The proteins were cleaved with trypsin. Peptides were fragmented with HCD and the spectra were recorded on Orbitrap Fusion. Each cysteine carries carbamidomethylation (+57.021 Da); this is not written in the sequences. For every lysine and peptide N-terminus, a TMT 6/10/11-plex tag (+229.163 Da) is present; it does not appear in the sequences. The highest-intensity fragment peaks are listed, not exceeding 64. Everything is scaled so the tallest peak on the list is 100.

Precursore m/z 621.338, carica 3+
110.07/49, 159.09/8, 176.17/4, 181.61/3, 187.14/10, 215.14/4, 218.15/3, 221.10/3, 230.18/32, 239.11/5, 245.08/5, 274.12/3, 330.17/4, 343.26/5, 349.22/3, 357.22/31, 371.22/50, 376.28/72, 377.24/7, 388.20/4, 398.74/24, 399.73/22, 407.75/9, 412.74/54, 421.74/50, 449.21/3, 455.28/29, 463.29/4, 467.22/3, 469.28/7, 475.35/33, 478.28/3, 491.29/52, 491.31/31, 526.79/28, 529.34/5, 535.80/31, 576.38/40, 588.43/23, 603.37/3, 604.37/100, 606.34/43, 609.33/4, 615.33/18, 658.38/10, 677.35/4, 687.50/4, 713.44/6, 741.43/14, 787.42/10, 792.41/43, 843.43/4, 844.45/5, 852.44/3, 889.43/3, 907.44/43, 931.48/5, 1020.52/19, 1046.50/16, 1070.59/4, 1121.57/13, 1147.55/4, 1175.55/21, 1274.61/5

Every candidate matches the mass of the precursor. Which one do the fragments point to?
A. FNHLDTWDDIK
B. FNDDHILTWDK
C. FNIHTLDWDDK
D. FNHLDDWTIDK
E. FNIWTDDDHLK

Chosen: C (FNIHTLDWDDK). Matched fragment ions of the b and y series: 6 for A, 4 for B, 16 for C, 7 for D and 4 for E.

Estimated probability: 99%
Fragment annotation: 110.07 -> imm H | 159.09 -> imm W | 187.14 -> int. TL-CO | 215.14 -> int. TL | 221.10 -> int. HT-H2O | 239.11 -> int. HT | 330.17 -> int. TLD | 371.22 -> b4^2 | 376.28 -> y1 | 377.24 -> b1 | 388.20 -> y4-NH3^2 | 412.74 -> b5-H2O^2 | 421.74 -> b5^2 | 463.29 -> a2 | 467.22 -> int. HTLD | 469.28 -> b6-H2O^2 | 478.28 -> b6^2 | 491.29 -> b2 | 491.31 -> y2 | 526.79 -> b7-H2O^2 | 535.80 -> b7^2 | 576.38 -> a3 | 604.37 -> b3 | 606.34 -> y3 | 615.33 -> p-H2O^3 | 677.35 -> b9-H2O^2 | 713.44 -> a4 | 741.43 -> b4 | 792.41 -> y4 | 889.43 -> y5-H2O | 907.44 -> y5 | 1020.52 -> y6 | 1070.59 -> b7 | 1121.57 -> y7